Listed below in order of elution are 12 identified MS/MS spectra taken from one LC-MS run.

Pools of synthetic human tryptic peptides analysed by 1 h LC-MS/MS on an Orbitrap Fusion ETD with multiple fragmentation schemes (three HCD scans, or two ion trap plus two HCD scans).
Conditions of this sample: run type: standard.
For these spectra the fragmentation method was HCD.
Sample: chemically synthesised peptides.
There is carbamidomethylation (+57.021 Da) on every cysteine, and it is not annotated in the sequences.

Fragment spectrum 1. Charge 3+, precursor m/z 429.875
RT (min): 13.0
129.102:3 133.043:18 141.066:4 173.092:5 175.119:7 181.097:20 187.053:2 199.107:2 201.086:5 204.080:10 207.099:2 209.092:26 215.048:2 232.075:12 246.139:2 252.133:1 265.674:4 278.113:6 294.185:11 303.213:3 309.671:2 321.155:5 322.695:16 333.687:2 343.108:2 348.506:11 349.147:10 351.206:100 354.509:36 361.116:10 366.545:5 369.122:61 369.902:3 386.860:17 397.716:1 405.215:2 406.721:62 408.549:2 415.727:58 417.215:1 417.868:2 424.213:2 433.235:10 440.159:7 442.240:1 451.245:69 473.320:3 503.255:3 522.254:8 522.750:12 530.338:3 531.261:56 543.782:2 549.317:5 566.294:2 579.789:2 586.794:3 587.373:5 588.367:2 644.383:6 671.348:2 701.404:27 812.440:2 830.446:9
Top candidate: EPCAEGGGGGLKR [0.99]
Explained intensity: 85%
Peak assignments: y1 (175.119) | y2 (303.213) | y4 (473.320) | y5 (530.338) | y5^2 (265.674) | y6^2 (294.185) | y7 (644.383) | y7^2 (322.695) | y8 (701.404) | y8^2 (351.206) | y9 (830.446) | y9^2 (415.727) | y10^2 (451.245) | y11^2 (531.261) | y11^3 (354.509) | y12^2 (579.789) | y12^3 (386.860) | y9-H2O (812.440) | y9-H2O^2 (406.721) | y10-H2O^2 (442.240) | y11-H2O^2 (522.254) | y11-NH3^2 (522.750) | b2-H2O (209.092) | b3-H2O (369.122) | b4-H2O (440.159) | a2 (199.107) | int AE-CO (173.092) | int AE (201.086) | int CA-CO (204.080) | int CA (232.075) | int CAE-H2O (343.108) | int CAE (361.116) | imm. C(cam) (133.043)

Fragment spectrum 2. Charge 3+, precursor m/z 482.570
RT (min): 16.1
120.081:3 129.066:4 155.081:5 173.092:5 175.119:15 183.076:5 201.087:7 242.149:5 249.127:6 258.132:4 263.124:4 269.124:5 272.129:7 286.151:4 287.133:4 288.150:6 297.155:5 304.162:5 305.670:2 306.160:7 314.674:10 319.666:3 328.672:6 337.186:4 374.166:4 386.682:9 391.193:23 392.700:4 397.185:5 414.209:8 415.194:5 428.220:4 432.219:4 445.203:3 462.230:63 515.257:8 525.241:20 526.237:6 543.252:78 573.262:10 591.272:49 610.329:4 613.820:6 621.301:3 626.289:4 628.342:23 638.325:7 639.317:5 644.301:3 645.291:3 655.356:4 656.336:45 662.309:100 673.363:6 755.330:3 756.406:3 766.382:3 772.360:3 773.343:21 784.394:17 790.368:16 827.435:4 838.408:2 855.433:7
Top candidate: EREQLQAEASER [0.99]
Explained intensity: 85%
Peak assignments: y1 (175.119) | y2 (304.162) | y3 (391.193) | y4 (462.230) | y5 (591.272) | y6 (662.309) | y7 (790.368) | b2 (286.151) | b3 (415.194) | b4 (543.252) | b4^2 (272.129) | b5 (656.336) | b5^2 (328.672) | b6 (784.394) | b6^2 (392.700) | b7 (855.433) | b7^2 (428.220) | y2-NH3 (287.133) | y3-NH3 (374.166) | y4-NH3 (445.203) | y5-H2O (573.262) | y6-H2O (644.301) | y7-H2O (772.360) | y7-NH3 (773.343) | y7-H2O^2 (386.682) | b2-NH3 (269.124) | b3-H2O (397.185) | b4-H2O (525.241) | b4-H2O^2 (263.124) | b5-H2O (638.325) | b5-H2O^2 (319.666) | b6-H2O (766.382) | b7-NH3 (838.408) | a4 (515.257) | a5 (628.342) | a7 (827.435) | int AE-CO (173.092) | int AE-H2O (183.076) | int AE (201.087) | int QL (242.149) | int REQ (414.209)

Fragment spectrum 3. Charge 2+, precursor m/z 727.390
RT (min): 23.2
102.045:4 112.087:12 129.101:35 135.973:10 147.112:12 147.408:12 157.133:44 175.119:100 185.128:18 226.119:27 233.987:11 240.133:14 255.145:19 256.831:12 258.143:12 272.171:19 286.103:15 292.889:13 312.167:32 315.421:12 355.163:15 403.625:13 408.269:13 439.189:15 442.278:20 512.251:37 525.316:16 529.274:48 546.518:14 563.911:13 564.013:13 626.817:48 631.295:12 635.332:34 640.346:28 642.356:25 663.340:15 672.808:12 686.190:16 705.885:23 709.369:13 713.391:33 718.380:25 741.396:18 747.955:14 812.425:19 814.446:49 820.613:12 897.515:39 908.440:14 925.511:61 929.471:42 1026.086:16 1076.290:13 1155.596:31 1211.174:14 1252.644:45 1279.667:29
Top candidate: ALPSRDTALPQER [0.99]
Explained intensity: 65%
Peak assignments: y1 (175.119) | y4 (529.274) | y5 (642.356) | y6 (713.391) | y7 (814.446) | y8 (929.471) | y11^2 (635.332) | b2 (185.128) | b5 (525.316) | b6 (640.346) | b7 (741.396) | b8 (812.425) | b9 (925.511) | b12 (1279.667) | y4-NH3 (512.251) | y10-NH3 (1155.596) | y11-NH3 (1252.644) | y11-NH3^2 (626.817) | b6-NH3^2 (312.167) | a2 (157.133) | a9 (897.515) | prec-H2O^2 (718.380) | int PQ (226.119) | int PQE (355.163) | imm. R-NH3 (112.087)

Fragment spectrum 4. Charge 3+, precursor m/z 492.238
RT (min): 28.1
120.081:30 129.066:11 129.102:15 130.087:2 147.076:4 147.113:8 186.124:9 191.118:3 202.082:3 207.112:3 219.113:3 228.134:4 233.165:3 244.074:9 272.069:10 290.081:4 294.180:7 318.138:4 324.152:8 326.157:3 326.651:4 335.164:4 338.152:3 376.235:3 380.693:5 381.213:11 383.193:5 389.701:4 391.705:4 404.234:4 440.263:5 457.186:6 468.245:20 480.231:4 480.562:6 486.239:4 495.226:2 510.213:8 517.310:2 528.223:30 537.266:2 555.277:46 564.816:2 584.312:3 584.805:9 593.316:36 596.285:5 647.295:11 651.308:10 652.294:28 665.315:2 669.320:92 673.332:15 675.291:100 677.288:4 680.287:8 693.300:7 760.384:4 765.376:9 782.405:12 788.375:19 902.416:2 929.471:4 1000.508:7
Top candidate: ECGKAFINSSSFK [0.99]
Explained intensity: 83%
Peak assignments: y1 (147.113) | y2 (294.180) | y3 (381.213) | y4 (468.245) | y5 (555.277) | y6 (669.320) | y6^2 (335.164) | y7 (782.405) | y7^2 (391.705) | y8 (929.471) | y9 (1000.508) | y11^2 (593.316) | y12^2 (673.332) | b2 (290.081) | b6 (693.300) | y1-H2O (129.102) | y1-NH3 (130.087) | y5-H2O (537.266) | y6-H2O (651.308) | y6-NH3 (652.294) | y6-H2O^2 (326.157) | y6-NH3^2 (326.651) | y7-NH3 (765.376) | y7-NH3^2 (383.193) | y11-H2O^2 (584.312) | y11-NH3^2 (584.805) | b2-H2O (272.069) | b4-H2O (457.186) | b5-H2O (528.223) | b6-H2O (675.291) | b6-H2O^2 (338.152) | b7-H2O (788.375) | b8-H2O (902.416) | b9-H2O^2 (495.226) | prec-H2O^3 (486.239) | int GK (186.124) | int AF-CO (191.118) | int NS (202.082) | int AF (219.113) | int IN (228.134) | imm. F (120.081)

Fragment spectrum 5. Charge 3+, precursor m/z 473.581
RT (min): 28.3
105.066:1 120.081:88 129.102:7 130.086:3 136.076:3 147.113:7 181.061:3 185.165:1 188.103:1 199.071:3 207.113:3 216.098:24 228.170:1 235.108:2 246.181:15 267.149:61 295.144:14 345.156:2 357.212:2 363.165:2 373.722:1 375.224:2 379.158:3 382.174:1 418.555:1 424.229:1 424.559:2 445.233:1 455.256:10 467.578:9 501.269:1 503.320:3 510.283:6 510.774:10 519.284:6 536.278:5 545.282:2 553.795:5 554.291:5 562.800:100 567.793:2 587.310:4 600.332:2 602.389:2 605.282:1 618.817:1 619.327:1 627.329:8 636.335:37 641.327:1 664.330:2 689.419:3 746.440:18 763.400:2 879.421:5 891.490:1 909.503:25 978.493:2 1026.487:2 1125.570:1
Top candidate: FFSQYGSVKEVK [0.99]
Explained intensity: 91%
Peak assignments: y1 (147.113) | y2 (246.181) | y3 (375.224) | y4 (503.320) | y5 (602.389) | y6 (689.419) | y7 (746.440) | y7^2 (373.722) | y8 (909.503) | y8^2 (455.256) | y9^2 (519.284) | y10^2 (562.800) | y11^2 (636.335) | y11^3 (424.559) | b2 (295.144) | b3 (382.174) | y1-H2O (129.102) | y1-NH3 (130.086) | y2-H2O (228.170) | y3-H2O (357.212) | y8-H2O (891.490) | y9-H2O^2 (510.283) | y9-NH3^2 (510.774) | y10-H2O^2 (553.795) | y10-NH3^2 (554.291) | y11-H2O^2 (627.329) | a2 (267.149) | prec-H2O^3 (467.578) | int SQ-CO (188.103) | int FS-CO (207.113) | int SQ (216.098) | int FS (235.108) | int FSQ-H2O (345.156) | int FSQ (363.165) | int SQY (379.158) | imm. F (120.081) | imm. Y (136.076)

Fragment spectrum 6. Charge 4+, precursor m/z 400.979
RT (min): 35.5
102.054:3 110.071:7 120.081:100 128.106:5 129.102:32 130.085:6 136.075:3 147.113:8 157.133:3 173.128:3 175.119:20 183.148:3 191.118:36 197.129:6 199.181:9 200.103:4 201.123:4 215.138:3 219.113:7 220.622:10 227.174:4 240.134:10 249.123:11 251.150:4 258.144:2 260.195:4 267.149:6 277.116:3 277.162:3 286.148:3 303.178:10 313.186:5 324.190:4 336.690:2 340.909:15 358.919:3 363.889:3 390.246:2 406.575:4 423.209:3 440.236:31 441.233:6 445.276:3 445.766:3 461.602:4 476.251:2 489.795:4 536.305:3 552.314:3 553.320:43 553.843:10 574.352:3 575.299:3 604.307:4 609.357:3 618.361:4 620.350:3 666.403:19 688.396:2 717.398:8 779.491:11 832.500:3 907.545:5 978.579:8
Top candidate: AFFEKAQLIIHQR [0.99]
Explained intensity: 72%
Peak assignments: y1 (175.119) | y2 (303.178) | y3 (440.236) | y3^2 (220.622) | y4 (553.320) | y4^2 (277.162) | y5 (666.403) | y6 (779.491) | y6^2 (390.246) | y7 (907.545) | y8 (978.579) | y8^2 (489.795) | y9^2 (553.843) | y10^2 (618.361) | y11^3 (461.602) | b2 (219.113) | y2-NH3 (286.148) | y3-NH3 (423.209) | y7-NH3^2 (445.766) | y10-H2O^2 (609.357) | a2 (191.118) | int LI-CO (199.181) | int AQ (200.103) | int LI (227.174) | int EK-H2O (240.134) | int FE-CO (249.123) | int IH (251.150) | int EK (258.144) | int FE (277.116) | int AQL (313.186) | int FEKA (476.251) | imm. E (102.054) | imm. H (110.071) | imm. F (120.081)

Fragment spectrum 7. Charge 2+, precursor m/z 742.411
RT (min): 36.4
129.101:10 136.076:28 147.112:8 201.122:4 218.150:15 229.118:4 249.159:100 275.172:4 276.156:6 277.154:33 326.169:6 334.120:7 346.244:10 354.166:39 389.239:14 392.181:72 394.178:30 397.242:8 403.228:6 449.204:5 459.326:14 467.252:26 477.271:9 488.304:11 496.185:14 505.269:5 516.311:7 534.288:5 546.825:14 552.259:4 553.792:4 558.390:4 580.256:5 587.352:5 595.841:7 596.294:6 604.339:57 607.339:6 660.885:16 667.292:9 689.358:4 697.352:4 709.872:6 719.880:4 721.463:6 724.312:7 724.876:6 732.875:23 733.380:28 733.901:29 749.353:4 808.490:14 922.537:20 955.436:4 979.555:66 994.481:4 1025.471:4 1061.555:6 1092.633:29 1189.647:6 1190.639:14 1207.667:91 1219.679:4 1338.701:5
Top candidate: YIDLGNSYVLKAK [0.99]
Explained intensity: 66%
Peak assignments: y1 (147.112) | y2 (218.150) | y3 (346.244) | y4 (459.326) | y5 (558.390) | y6 (721.463) | y7 (808.490) | y8 (922.537) | y9 (979.555) | y10 (1092.633) | y10^2 (546.825) | y11 (1207.667) | y11^2 (604.339) | y12^2 (660.885) | b2 (277.154) | b3 (392.181) | b4 (505.269) | y1-H2O (129.101) | y2-NH3 (201.122) | y11-H2O (1189.647) | y11-NH3 (1190.639) | a2 (249.159) | a4 (477.271) | prec-NH3^2 (733.901) | int ID (229.118) | imm. Y (136.076)

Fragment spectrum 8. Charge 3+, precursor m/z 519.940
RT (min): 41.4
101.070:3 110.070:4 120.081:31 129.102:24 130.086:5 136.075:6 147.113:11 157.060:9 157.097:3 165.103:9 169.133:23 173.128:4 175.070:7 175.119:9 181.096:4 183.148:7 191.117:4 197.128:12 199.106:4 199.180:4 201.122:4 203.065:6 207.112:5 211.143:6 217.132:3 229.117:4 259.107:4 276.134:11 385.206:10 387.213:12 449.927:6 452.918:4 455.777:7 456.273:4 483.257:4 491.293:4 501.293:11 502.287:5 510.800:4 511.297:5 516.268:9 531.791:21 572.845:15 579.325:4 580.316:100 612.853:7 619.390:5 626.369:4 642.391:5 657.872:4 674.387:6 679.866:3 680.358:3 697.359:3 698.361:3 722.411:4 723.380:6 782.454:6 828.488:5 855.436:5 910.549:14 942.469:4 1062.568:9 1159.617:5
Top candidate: SDPVPPFISREWK [0.90]
Explained intensity: 41%
Peak assignments: y1 (147.113) | y7^2 (483.257) | y8 (1062.568) | y8^2 (531.791) | y9 (1159.617) | y9^2 (580.316) | b2 (203.065) | y1-H2O (129.102) | y1-NH3 (130.086) | b12-H2O^2 (697.359) | a2 (175.070) | imm. F (120.081)

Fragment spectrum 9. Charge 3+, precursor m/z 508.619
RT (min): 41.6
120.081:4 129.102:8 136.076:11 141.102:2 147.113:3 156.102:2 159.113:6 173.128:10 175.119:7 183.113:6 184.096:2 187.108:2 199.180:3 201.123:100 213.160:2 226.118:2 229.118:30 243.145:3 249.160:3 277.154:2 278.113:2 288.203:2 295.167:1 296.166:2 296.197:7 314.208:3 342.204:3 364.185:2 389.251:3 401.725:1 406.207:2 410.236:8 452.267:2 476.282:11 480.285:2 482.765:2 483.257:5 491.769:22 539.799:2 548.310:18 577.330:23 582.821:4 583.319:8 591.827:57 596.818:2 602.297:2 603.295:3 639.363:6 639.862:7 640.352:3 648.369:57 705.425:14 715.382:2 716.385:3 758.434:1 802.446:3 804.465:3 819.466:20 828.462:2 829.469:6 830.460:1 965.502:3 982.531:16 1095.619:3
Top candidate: DLLSLYNKTSTIR [0.99]
Explained intensity: 83%
Peak assignments: y1 (175.119) | y2 (288.203) | y3 (389.251) | y4 (476.282) | y5 (577.330) | y6 (705.425) | y7 (819.466) | y7^2 (410.236) | y8 (982.531) | y8^2 (491.769) | y9 (1095.619) | y9^2 (548.310) | y10^2 (591.827) | y11^2 (648.369) | b2 (229.118) | b3 (342.204) | y7-NH3 (802.446) | y7-NH3^2 (401.725) | y8-NH3 (965.502) | y8-H2O^2 (482.765) | y8-NH3^2 (483.257) | y9-NH3^2 (539.799) | y10-H2O^2 (582.821) | y10-NH3^2 (583.319) | y11-H2O^2 (639.363) | y11-NH3^2 (639.862) | a2 (201.123) | a3 (314.208) | int NK (243.145) | int LY-CO (249.160) | int LY (277.154) | int YN (278.113) | int SLY (364.185) | int YNK (406.207) | imm. Y (136.076)

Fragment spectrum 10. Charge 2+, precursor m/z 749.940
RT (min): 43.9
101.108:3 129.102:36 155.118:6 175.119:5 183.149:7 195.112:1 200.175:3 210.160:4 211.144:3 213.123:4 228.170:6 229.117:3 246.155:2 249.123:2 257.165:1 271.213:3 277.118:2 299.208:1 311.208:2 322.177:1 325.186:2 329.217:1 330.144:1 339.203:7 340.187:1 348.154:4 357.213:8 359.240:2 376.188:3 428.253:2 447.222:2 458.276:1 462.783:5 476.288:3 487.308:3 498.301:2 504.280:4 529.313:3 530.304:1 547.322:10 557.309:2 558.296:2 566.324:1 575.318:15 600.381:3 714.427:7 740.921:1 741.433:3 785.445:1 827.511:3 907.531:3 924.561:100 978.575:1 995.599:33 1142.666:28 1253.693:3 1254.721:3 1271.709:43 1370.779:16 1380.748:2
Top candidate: KVEFAPLNIQLAR [0.99]
Explained intensity: 81%
Peak assignments: y1 (175.119) | y2 (246.155) | y3 (359.240) | y5 (600.381) | y6 (714.427) | y7 (827.511) | y8 (924.561) | y8^2 (462.783) | y9 (995.599) | y9^2 (498.301) | y10 (1142.666) | y11 (1271.709) | y12 (1370.779) | b2 (228.170) | b3 (357.213) | b4 (504.280) | b5 (575.318) | y8-NH3 (907.531) | y9-NH3 (978.575) | y11-H2O (1253.693) | b2-H2O (210.160) | b2-NH3 (211.144) | b3-H2O (339.203) | b3-NH3 (340.187) | b5-H2O (557.309) | b5-NH3 (558.296) | a1 (101.108) | a2 (200.175) | a3 (329.217) | a4 (476.288) | a5 (547.322) | prec-NH3^2 (741.433) | int VE (229.117) | int EF-CO (249.123) | int EF (277.118) | int PLN (325.186) | int EFA-H2O (330.144) | int EFA (348.154) | int VEF (376.188) | int VEFA (447.222)

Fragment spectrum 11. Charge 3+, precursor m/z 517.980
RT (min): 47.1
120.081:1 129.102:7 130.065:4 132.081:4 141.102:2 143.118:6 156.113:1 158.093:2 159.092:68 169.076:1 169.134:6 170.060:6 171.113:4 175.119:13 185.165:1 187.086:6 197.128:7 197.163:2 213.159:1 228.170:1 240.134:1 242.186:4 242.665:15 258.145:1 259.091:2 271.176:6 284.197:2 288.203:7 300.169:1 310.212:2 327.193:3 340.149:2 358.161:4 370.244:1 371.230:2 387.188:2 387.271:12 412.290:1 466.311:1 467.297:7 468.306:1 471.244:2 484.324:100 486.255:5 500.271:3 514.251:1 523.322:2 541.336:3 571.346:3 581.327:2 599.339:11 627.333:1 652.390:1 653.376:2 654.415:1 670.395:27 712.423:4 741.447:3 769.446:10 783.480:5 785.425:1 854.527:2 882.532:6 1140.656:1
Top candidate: AVIKEEVLWPVLR [0.99]
Explained intensity: 77%
Peak assignments: y1 (175.119) | y2 (288.203) | y3 (387.271) | y4 (484.324) | y4^2 (242.665) | y6 (783.480) | b2 (171.113) | b3 (284.197) | b4 (412.290) | b5 (541.336) | b7 (769.446) | b8 (882.532) | y1-NH3 (158.093) | y3-NH3 (370.244) | y4-H2O (466.311) | y4-NH3 (467.297) | y5-NH3 (653.376) | y5-NH3^2 (327.193) | b5-H2O (523.322) | a2 (143.118) | a7 (741.447) | int PV-CO (169.134) | int VI-CO (185.165) | int PV (197.128) | int VI (213.159) | int KE-H2O (240.134) | int IK (242.186) | int KE (258.145) | int EE (259.091) | int LW (300.169) | int PVL (310.212) | int EEV-H2O (340.149) | int EEV (358.161) | int IKE (371.230) | int KEE (387.188) | int EEVL (471.244) | int KEEV (486.255) | int IKEE (500.271) | imm. W (159.092)

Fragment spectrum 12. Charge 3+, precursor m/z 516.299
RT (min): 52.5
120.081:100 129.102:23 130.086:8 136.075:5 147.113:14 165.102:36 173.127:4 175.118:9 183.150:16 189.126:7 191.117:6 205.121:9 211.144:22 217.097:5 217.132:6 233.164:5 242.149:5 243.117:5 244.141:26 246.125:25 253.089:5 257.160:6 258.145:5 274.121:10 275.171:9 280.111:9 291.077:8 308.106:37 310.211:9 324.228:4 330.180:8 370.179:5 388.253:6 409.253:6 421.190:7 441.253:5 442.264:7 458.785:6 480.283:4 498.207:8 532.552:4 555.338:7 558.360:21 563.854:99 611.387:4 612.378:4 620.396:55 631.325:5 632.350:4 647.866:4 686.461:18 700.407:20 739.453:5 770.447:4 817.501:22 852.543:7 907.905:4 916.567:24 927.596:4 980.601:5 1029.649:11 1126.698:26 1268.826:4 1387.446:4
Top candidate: FCLPLVMKGILQK [0.99]
Explained intensity: 74%
Peak assignments: y1 (147.113) | y2 (275.171) | y3 (388.253) | y5 (558.360) | y6 (686.461) | y7 (817.501) | y7^2 (409.253) | y8 (916.567) | y8^2 (458.785) | y9 (1029.649) | y10 (1126.698) | y10^2 (563.854) | y11^2 (620.396) | y12^2 (700.407) | b2 (308.106) | b3 (421.190) | b5 (631.325) | y1-H2O (129.102) | y1-NH3 (130.086) | y2-H2O (257.160) | y2-NH3 (258.145) | y10-NH3^2 (555.338) | a2 (280.111) | int LP-CO (183.150) | int LP (211.144) | int LQ (242.149) | int CL-CO (246.125) | int CL (274.121) | int PLV (310.211) | int LPL (324.228) | int PLVM (441.253) | imm. F (120.081)